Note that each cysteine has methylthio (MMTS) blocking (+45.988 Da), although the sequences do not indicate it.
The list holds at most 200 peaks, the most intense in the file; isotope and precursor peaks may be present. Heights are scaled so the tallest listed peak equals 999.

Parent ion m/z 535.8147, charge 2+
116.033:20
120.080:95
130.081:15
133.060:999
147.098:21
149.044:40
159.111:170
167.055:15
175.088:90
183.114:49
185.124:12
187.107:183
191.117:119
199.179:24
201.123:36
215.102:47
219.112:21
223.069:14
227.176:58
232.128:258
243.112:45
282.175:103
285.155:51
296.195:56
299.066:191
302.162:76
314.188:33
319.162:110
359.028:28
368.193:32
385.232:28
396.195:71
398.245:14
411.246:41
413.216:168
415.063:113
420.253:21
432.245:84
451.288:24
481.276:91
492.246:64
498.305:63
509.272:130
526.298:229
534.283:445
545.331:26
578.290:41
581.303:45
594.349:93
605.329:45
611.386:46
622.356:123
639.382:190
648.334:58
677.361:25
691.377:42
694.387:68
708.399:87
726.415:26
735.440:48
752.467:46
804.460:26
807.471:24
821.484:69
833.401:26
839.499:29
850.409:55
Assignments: 116.033: y1-NH3+; 133.060: y1+; 183.114: int LS-H2O; 187.107: int SV; 199.179: int LL-CO; 201.123: int LS; 215.102: y2-NH3+; 227.176: int LL; 232.128: y2+; 285.155: b3+; 319.162: y3+; 413.216: b4+; 432.245: y4+; 498.305: a5+; 509.272: b5-NH3+; 526.298: b5+; 545.331: y5+; 611.386: a6+; 622.356: b6-NH3+; 639.382: b6+; 735.440: b7-NH3+; 752.467: b7+; 821.484: b8-H2O+; 839.499: b8+
Sequence: LGNQLLLSVN
Assignment confidence: 99%
Modifications: none
Formula: C47H83N13O15
Monoisotopic mass: 1069.6132 Da
Error: +1.6 ppm
Bond coverage: 7 of 9
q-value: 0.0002
Protein match: GLOBIN domain-containing protein (HPBE_LOCUS8958, A0A183FNA3)
Taxon: Heligmosomoides polygyrus
Precursor neutral mass: 1069.615 Da
Specificity: one end was not made by the enzyme

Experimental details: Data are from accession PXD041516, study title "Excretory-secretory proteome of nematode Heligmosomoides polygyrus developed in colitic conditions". Species sampled: Heligmosomoides polygyrus bakeri. Experimental condition: material: excretory-secretory products; time: L4 stage (6 days post infection). Cleaved with trypsin. The mass spectrometer was LTQ Orbitrap Elite.